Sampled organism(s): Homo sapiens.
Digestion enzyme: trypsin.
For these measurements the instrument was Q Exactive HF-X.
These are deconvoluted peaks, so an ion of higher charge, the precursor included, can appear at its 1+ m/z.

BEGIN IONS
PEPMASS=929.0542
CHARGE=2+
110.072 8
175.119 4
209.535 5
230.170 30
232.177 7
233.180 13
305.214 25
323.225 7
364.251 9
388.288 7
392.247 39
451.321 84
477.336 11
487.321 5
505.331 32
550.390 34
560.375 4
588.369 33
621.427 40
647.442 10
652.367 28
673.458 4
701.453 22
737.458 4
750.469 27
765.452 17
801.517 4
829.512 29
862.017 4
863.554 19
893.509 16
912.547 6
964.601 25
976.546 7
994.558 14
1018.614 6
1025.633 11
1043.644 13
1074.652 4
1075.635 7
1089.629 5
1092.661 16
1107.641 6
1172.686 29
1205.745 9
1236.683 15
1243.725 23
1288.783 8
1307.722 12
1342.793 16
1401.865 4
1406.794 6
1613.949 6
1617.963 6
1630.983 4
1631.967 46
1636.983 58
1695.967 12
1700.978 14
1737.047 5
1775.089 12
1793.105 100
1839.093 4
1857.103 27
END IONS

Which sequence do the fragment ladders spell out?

Precursor (2+) at m/z 929.0542: neutral mass 1856.094 Da.

y ions read from the C-terminal end; the starting point is water plus a proton (19.018):
y1 451.321: +432.303 = K(+304.21)
y2 550.390: +99.069 = V
y3 621.427: +71.037 = A
y4 750.469: +129.042 = E
y5 863.554: +113.085 = L/I
y6 964.601: +101.047 = T
y7 1092.661: +128.060 = Q
y8 1205.745: +113.084 = L/I
Remaining mass between the last y ion and MH+: 651.36 = residues left unassigned

In the b series, reading runs from the N-terminus and begins at a proton (1.007):
b1 392.247: +391.240 = S with the terminal +304.21
b2 505.331: +113.084 = L/I
b3 652.367: +147.036 = M(+15.99)
b4 765.452: +113.085 = L/I
b5 893.509: +128.057 = Q
b6 994.558: +101.049 = T
b7 1107.641: +113.083 = L/I
b8 1236.683: +129.042 = E
b9 1307.722: +71.039 = A
b10 1406.794: +99.072 = V
Subtract the last b ion from the whole peptide (MH+, less water): 432.30 = K(+304.21)

The matched peptide is [TMTpro]-SLM[Oxidation]IQTLEAVK[TMTpro], calculated mass 1856.094 Da. The masses do not tell L from I, so that choice is not read from the ladders.

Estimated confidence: 0.99
Interpreted peaks:
whole tag	305.21
a1	364.25
b1	392.25
y1	451.32
a2	477.34
b2-H2O	487.32
b2	505.33
y2	550.39
b3-CH4SO	588.37
y3	621.43
b3	652.37
b4-CH4SO	701.45
a4	737.46
y4	750.47
b4	765.45
b5-CH4SO	829.51
y5	863.55
b5	893.51
y6	964.60
b6-H2O	976.55
b6	994.56
b7-CH4SO	1043.64
y7-H2O	1074.65
y7-NH3	1075.64
b7-H2O	1089.63
y7	1092.66
b7	1107.64
b8-CH4SO	1172.69
y8	1205.75
b8	1236.68
b9-CH4SO	1243.73
y9-CH4SO	1288.78
b9	1307.72
b10-CH4SO	1342.79
y10-CH4SO	1401.87
b10	1406.79
prec	1857.10